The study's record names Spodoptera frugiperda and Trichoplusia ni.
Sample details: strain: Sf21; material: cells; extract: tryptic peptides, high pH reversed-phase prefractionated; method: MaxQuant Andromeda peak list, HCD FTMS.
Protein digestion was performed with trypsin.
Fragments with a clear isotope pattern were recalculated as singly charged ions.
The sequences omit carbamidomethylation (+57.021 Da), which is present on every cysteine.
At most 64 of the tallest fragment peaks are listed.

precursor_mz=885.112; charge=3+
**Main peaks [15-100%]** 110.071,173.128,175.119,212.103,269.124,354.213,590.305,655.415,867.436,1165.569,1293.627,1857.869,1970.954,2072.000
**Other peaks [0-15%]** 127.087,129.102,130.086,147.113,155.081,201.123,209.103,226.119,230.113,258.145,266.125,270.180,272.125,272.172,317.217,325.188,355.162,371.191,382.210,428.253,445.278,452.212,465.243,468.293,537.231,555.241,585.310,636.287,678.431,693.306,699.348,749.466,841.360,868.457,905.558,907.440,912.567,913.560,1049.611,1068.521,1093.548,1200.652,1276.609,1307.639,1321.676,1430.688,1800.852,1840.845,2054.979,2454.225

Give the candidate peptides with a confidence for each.
TVGPNITLGPSWHQPSNPANAQNPR
P(correct): 99%

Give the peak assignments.
175.119 -> y1, 272.172 -> y2, 585.310 -> y5, 699.348 -> y6, 867.436 -> y8, 1068.521 -> y10, 1165.569 -> y11, 1293.627 -> y12, 1430.688 -> y13, 1800.852 -> y16, 1857.869 -> y17, 1970.954 -> y18, 2072.000 -> y19, 201.123 -> b2, 258.145 -> b3, 1276.609 -> y12-NH3, 1840.845 -> y17-NH3, 2054.979 -> y19-NH3, 452.212 -> b5-NH3, 173.128 -> a2, 127.087 -> internal GP-CO, 155.081 -> internal GP, 212.103 -> internal PN, 226.119 -> internal QP, 266.125 -> internal HQ, 269.124 -> internal GPN, 325.188 -> internal PNI, 382.210 -> internal GPNI, 636.287 -> internal PSWHQ, 110.071 -> imm. H

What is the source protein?
5'-3' exoribonuclease 1 (LOC118281725, A0A9R0F1X0, Spodoptera frugiperda), residues 1443 to 1467.